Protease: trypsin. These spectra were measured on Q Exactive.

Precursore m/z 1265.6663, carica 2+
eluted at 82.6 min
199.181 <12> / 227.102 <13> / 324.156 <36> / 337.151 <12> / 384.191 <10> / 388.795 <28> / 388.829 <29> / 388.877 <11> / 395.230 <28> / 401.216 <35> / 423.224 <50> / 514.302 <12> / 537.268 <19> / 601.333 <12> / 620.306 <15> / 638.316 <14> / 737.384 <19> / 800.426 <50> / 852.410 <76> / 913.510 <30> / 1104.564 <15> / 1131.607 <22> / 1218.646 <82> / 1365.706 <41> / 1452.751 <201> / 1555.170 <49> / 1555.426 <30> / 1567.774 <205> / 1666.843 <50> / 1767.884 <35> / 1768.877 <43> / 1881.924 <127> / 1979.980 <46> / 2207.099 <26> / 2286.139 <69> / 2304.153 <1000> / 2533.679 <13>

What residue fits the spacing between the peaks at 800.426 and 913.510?
Observed 113.084, residue mass 113.084, matched to leucine or isoleucine (L/I).

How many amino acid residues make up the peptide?
The peptide is 23 residues long.

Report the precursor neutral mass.
Taking the proton mass 1.00728 off the m/z and then multiplying by 2 gives 2529.318 Da.

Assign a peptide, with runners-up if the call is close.
IIPPEVNTVDSFSAFIAQSLPER
Confidence in the match: confident

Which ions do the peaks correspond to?
- 401.216: y3
- 514.302: y4
- 601.333: y5
- 800.426: y7
- 913.510: y8
- 1131.607: y10
- 1218.646: y11
- 1365.706: y12
- 1452.751: y13
- 1567.774: y14
- 1666.843: y15
- 1767.884: y16
- 1881.924: y17
- 2207.099: y20
- 2304.153: y21
- 384.191: y3-NH3
- 2286.139: y21-H2O
- 199.181: a2
- 227.102: internal PE
- 324.156: internal PPE
- 423.224: internal PPEV
- 537.268: internal PPEVN
- 638.316: internal PPEVNT
- 1768.877: y16 M+1